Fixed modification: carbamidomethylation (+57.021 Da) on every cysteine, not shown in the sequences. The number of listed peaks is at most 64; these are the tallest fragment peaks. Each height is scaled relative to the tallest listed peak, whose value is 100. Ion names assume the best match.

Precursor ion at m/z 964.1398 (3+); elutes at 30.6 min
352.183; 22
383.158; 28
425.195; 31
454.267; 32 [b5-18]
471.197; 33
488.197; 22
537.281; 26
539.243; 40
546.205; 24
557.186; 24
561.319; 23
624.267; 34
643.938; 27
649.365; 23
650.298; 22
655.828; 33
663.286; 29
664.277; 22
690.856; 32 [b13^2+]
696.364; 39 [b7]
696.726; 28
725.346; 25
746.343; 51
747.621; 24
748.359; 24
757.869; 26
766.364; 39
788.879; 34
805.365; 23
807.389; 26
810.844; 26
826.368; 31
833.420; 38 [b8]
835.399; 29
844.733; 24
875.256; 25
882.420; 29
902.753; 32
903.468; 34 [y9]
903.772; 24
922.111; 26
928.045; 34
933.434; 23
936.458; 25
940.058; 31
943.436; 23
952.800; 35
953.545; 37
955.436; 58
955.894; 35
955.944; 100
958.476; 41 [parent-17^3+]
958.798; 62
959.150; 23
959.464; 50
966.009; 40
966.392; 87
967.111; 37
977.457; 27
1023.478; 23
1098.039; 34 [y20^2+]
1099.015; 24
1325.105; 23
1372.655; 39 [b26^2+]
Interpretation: ALLSSSHHYAEIAHFADHGIEVSGDVK
Conf.: uncertain, 60%
Precursor neutral mass: 2889.398 Da

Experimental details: Sample species: Flavobacterium sp. F52. Experimental condition: material: whole cells; medium: minimal A medium with glucose. Proteins were cut into peptides with trypsin. MS used: Orbitrap Fusion.